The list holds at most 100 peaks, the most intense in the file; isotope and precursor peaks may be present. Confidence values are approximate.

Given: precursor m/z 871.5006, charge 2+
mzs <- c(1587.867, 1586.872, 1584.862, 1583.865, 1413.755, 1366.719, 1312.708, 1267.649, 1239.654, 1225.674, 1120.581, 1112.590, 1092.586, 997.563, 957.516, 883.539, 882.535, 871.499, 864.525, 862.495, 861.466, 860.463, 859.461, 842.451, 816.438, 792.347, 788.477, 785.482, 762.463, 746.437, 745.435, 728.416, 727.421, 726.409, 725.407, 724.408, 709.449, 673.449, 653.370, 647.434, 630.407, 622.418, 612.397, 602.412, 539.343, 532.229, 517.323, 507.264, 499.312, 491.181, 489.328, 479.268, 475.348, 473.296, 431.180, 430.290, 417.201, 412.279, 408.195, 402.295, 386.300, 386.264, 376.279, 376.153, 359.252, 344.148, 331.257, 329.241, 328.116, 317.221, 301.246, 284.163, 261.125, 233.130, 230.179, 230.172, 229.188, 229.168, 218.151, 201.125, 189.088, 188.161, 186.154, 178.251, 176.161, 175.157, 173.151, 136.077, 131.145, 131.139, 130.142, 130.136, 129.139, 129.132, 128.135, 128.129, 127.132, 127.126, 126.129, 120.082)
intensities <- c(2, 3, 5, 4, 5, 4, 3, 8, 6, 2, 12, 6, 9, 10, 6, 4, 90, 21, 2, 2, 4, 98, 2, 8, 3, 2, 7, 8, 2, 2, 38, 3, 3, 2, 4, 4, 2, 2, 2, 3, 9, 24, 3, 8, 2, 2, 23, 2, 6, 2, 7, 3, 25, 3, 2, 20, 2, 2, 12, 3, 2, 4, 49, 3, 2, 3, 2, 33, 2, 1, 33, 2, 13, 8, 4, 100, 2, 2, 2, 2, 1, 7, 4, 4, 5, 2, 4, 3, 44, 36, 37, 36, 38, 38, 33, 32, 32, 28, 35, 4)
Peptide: [+229.1629]-VTSLDDPYFVK[+229.1629]
ID confidence: secure
Calculated monoisotopic mass: 1740.9704 Da
Precursor mass error: +9.3 ppm
Share of listed intensity explained: 91%
Cleavages seen: 10 of 10
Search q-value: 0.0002
Protein: Alanine dehydrogenase (Dhaf_2068, B8FRW7)
Organism: Desulfitobacterium hafniense
Measured neutral mass: 1740.987 Da
Peak annotations:
ion	m/z
y1	376.279
y2	475.348
y3	622.418
y4	785.482
y5	882.535
y6	997.563
y7	1112.590
y8	1225.674
y9	1312.708
y10	1413.755
b1	329.241
b2	430.290
b3	517.323
b4	630.407
b5	745.435
b6	860.463
b7	957.516
b8	1120.581
b9	1267.649
b10	1366.719
y1-NH3	359.252
b2-H2O	412.279
b3-H2O	499.312
b4-H2O	612.397
b5-H2O	727.421
b6-H2O	842.451
a1	301.246
a2	402.295
a3	489.328
a4	602.412
a8	1092.586
a9	1239.654
parent-H2O^2	862.495
parent^2	871.499
int TS	189.088
int SL	201.125
int PY-CO	233.130
int PY	261.125
int DDP	328.116
int LDD	344.148
int DPY	376.153
int PYF	408.195
int TSLD	417.201
int SLDD	431.180
int DDPY	491.181
int PYFV	507.264
Imm-F	120.082
Imm-Y	136.077
tag ion	230.172
reporter	126.129
reporter	127.126
reporter	127.132
reporter	128.129
reporter	128.135
reporter	129.132
reporter	129.139
reporter	130.136
reporter	130.142
reporter	131.139
reporter	131.145
b5+i	746.437
b6+i	861.466
y5+i	883.539

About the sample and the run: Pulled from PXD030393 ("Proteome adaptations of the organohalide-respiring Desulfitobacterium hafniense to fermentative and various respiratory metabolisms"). Biological source: Desulfitobacterium hafniense DCB-2. Sample conditions: strain: DCB-2; material: cells; extract: OFF-Gel peptide fraction; fraction: 01. The enzyme used for digestion was trypsin. Instrument used: Orbitrap Fusion Lumos. Fragmentation used: HCD.